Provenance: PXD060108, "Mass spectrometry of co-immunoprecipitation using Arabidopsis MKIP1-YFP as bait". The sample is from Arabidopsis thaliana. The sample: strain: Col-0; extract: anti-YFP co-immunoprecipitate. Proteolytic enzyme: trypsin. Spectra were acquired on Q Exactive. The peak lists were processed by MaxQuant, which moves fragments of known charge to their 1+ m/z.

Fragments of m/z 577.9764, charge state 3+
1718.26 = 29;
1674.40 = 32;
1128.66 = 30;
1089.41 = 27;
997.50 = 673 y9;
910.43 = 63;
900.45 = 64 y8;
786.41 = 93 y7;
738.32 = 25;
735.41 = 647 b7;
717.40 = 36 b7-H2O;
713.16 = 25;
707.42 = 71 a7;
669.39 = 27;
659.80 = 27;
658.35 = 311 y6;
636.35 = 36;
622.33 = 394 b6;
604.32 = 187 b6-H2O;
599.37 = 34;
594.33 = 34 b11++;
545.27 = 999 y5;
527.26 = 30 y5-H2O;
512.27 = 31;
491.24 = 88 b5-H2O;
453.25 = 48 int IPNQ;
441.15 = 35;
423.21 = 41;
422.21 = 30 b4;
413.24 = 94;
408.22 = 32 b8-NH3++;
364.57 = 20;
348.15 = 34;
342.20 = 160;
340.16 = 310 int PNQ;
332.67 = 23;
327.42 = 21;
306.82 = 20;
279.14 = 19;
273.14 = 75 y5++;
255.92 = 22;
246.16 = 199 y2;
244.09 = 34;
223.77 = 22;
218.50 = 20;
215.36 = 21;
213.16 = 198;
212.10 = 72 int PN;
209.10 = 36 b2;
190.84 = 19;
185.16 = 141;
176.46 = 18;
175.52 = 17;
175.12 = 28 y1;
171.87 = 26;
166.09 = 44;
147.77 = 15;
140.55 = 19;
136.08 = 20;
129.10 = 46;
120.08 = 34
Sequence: HANVSLIPNQLPSDAR
Confidence: firm
Alternative assignments: none
PTMs: none; Theoretical neutral mass: 1730.9064 Da; Precursor error: +0.6 ppm; Share of listed intensity explained: 74%; Precursor neutral mass: 1730.907 Da; Stretches of unproven order: H1-A2, N3-V4, S5-L6, P12-D14